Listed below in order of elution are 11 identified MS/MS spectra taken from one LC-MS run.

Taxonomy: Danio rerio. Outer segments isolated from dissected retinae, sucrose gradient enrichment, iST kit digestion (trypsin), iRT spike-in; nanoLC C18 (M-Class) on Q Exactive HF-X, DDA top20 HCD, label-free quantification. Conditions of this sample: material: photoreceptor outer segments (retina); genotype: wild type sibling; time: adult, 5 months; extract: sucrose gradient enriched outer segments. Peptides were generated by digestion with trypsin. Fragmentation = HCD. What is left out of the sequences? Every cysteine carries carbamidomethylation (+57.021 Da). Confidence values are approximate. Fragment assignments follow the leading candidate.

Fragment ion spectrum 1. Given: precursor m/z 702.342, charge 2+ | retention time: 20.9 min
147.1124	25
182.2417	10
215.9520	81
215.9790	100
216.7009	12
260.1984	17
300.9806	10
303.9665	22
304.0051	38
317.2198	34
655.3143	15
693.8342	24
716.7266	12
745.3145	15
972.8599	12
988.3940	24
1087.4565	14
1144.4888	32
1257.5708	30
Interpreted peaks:
- 147.11: y1 +K
- 260.20: y2 +I
- 317.22: y3 +G
- 745.31: b6
- 988.39: b8 +EN
- 1087.46: b9 +V
- 1144.49: b10 +G
- 1257.57: b11 +I
- 693.83: parent-NH3²⁺
Match: REENTDENVGIK
Certainty: 90%
Close rivals: none
Chemical formula: C56H94N18O24 | Monoisotopic mass: 1402.6688 Da | Explained intensity: 41% | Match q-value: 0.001

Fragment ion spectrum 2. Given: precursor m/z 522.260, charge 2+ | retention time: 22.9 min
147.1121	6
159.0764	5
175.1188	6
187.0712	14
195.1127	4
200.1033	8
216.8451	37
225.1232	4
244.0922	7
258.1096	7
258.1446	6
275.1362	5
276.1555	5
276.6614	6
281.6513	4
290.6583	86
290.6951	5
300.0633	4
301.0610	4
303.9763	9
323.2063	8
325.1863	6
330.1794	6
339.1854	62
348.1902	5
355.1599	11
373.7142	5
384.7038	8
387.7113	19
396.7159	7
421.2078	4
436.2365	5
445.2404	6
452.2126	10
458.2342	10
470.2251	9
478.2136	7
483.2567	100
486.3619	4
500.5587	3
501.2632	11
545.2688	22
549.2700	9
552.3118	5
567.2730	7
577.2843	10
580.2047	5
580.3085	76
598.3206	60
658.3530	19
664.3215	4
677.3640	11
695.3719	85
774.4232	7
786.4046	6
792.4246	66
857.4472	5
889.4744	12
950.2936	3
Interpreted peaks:
- 175.12: y1 +R
- 458.23: y4 +PAD
- 545.27: y5 +S
- 658.35: y6 +L
- 786.40: y7 +Q
- 857.45: y8 +A
- 187.07: b2 +GE
- 258.11: b3 +A
- 384.70: y7-H2O²⁺
- 159.08: a2
Match: GEAQLSPADR
Certainty: 90%
Close rivals: none
Chemical formula: C42H70N14O17 | Monoisotopic mass: 1042.5043 Da | Explained intensity: 11% | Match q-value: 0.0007
Probable second peptide in the scan: KPGEAPPPPPPPEQK/3 at m/z 522.62, with y1 147.11, b5 483.26, y4 501.26, b6 580.31, y5 598.32, b7 677.36, y6 695.37, y7 792.42, y8 889.47

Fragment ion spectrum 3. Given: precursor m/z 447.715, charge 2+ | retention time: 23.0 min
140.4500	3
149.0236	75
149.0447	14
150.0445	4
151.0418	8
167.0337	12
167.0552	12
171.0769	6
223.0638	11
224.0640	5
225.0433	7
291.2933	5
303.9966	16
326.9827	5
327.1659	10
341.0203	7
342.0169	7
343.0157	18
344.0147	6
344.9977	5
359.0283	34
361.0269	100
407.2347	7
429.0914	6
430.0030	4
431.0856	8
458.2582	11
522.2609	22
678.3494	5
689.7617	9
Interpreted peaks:
- 407.23: y3 +LM[Oxidation]K
- 522.26: y4 +D
- 678.35: y6 +GV
- 458.26: y4-CH4SO
Match: ESGVDLM[Oxidation]K
Certainty: 90%
Close rivals: none
Chemical formula: C36H63N9O15S | Monoisotopic mass: 893.4164 Da | Explained intensity: 10% | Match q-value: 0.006

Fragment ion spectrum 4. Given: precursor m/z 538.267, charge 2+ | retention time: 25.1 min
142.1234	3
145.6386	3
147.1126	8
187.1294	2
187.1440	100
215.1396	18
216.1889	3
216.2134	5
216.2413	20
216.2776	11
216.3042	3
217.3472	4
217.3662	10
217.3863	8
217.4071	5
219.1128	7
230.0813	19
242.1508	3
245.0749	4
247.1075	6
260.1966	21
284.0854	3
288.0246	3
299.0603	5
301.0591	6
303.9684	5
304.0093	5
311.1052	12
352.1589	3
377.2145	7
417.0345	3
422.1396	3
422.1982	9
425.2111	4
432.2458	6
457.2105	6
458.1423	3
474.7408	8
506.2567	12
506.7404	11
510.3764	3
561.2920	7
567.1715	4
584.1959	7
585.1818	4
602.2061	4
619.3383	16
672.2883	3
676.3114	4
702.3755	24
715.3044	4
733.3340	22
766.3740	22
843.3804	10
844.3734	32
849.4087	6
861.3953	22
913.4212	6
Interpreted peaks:
- 147.11: y1 +K
- 260.20: y2 +L
- 432.25: y4 +GD
- 561.29: y5 +E
- 676.31: y6 +D
- 733.33: y7 +G
- 861.40: y8 +Q
- 215.14: b2 +TI
- 843.38: y8-H2O
- 844.37: y8-NH3
- 422.20: y8-H2O²⁺
- 187.14: a2
- 242.15: int. IQ
- 245.07: int. DE
Match: TIQGDEGDLK
Certainty: 99%
Close rivals: none
Chemical formula: C44H74N12O19 | Monoisotopic mass: 1074.5193 Da | Explained intensity: 46% | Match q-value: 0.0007
Probable second peptide in the scan: YM[Oxidation]M[Oxidation]LETTR/2 at m/z 538.74, with b2 311.11, y3 377.21, b3 458.14, y4 506.26, y5 619.34, y6 766.37

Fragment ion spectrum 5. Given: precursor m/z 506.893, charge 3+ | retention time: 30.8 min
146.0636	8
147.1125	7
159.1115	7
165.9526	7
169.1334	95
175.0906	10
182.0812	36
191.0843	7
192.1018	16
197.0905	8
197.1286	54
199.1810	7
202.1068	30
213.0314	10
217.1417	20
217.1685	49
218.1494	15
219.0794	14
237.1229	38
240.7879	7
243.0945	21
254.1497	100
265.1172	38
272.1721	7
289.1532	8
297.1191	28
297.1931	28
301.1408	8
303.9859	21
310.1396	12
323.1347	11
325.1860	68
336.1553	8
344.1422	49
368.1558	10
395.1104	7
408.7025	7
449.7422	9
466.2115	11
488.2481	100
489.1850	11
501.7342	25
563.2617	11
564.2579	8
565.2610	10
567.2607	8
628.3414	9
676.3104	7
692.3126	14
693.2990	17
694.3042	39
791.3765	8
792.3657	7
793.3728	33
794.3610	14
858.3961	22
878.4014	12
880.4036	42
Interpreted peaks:
- 147.11: y1 +K
- 218.15: y2 +A
- 408.70: y8²⁺
- 466.21: y9²⁺ +D
- 501.73: y10²⁺ +A
- 297.12: b3-H2O
- 368.16: b4-H2O
Match: EGQAMADAGHFGEAK
Certainty: 90%
Close rivals: none
Chemical formula: C63H95N19O23S | Monoisotopic mass: 1517.6569 Da | Explained intensity: 8% | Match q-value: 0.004

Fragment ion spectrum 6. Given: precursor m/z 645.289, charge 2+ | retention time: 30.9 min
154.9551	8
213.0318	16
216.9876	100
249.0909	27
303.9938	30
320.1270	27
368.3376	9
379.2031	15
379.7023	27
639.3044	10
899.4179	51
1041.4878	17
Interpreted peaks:
- 639.30: y5
- 899.42: y7 +PY
- 1041.49: y9 +AA
- 249.09: b2 +TM[Oxidation]
- 320.13: b3 +A
Match: TM[Oxidation]AAPYAEEYK
Certainty: 90%
Close rivals: none
Chemical formula: C57H84N12O20S | Monoisotopic mass: 1288.5646 Da | Explained intensity: 39% | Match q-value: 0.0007

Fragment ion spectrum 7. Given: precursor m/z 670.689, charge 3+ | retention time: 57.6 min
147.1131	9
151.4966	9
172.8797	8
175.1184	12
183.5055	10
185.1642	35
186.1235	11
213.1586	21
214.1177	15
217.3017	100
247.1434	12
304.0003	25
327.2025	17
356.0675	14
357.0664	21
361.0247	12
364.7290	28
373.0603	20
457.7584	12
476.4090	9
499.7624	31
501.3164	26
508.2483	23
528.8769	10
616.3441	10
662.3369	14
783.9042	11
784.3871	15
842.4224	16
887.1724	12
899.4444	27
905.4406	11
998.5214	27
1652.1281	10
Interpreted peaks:
- 147.11: y1 +K
- 501.32: y4 +PTR
- 616.34: y5 +D
- 998.52: y9
- 499.76: y9²⁺
- 842.42: y15²⁺
- 213.16: b2 +LV
- 327.20: b3 +N
- 899.44: b8
- 783.90: y14-H2O²⁺
- 784.39: y14-NH3²⁺
- 185.16: a2
Match: LVNVQTEDLPEGVDPTRK
Certainty: 90%
Close rivals: none
Chemical formula: C86H144N24O31 | Monoisotopic mass: 2009.0429 Da | Explained intensity: 38% | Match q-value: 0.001

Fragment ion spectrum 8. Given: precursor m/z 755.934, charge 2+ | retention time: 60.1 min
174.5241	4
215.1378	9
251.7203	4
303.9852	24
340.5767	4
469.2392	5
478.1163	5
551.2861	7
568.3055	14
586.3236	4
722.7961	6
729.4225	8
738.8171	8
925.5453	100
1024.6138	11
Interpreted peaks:
- 729.42: y7
- 925.55: y9 +PV
- 1024.61: y10 +V
- 215.14: b2 +LT
- 586.32: b6
- 469.24: b5-H2O
- 568.31: b6-H2O
Match: LTNGTVPVASPVLSR
Certainty: 90%
Close rivals: none
Chemical formula: C66H115N19O21 | Monoisotopic mass: 1509.8515 Da | Explained intensity: 71% | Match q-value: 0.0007

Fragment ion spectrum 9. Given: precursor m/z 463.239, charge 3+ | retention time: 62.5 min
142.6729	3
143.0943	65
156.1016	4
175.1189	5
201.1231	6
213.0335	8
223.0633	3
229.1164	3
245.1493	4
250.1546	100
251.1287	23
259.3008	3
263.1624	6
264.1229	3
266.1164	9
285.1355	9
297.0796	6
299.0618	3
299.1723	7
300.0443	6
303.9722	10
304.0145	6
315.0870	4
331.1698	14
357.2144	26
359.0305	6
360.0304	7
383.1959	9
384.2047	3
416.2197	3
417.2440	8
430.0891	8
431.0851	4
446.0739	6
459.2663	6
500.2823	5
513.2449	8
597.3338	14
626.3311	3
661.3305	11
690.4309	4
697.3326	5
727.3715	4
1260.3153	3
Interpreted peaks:
- 175.12: y1 +R
- 417.24: y3 +LE
- 661.33: y5 +PM[Oxidation]
- 331.17: y5²⁺
- 285.14: b2 +FH
- 384.20: b3 +V
- 513.24: b4 +E
- 626.33: b5 +I
- 727.37: b6 +T
- 500.28: y4-CH4SO
- 597.33: y5-CH4SO
- 299.17: y5-CH4SO²⁺
Match: FHVEITPM[Oxidation]LER
Certainty: 90%
Close rivals: none
Chemical formula: C62H98N16O18S | Monoisotopic mass: 1386.6966 Da | Explained intensity: 20% | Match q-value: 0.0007

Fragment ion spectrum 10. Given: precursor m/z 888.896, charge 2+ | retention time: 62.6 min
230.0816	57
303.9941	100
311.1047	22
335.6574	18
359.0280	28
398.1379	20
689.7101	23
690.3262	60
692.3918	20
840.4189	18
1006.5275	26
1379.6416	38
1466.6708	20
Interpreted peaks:
- 692.39: y6
- 1006.53: y9 +AQD
- 1379.64: y12 +PM[Oxidation]E
- 690.33: y12²⁺
- 1466.67: y13 +S
- 311.10: b2 +YM[Oxidation]
- 398.14: b3 +S
Match: YM[Oxidation]SPM[Oxidation]EAQDFGIIDK
Certainty: 90%
Close rivals: none
Chemical formula: C77H117N17O27S2 | Monoisotopic mass: 1775.7746 Da | Explained intensity: 46% | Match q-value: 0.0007

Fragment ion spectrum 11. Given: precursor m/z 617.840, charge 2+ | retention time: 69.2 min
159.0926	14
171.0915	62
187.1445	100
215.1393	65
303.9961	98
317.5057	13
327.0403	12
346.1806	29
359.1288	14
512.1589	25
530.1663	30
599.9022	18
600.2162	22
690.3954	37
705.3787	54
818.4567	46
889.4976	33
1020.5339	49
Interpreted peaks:
- 705.38: y7
- 818.46: y8 +L
- 889.50: y9 +A
- 1020.53: y10 +M
- 215.14: b2 +TL
- 346.18: b3 +M
- 187.14: a2
Match: TLMALGSEALTK
Certainty: 90%
Close rivals: none
Chemical formula: C53H95N13O18S | Monoisotopic mass: 1233.6639 Da | Explained intensity: 52% | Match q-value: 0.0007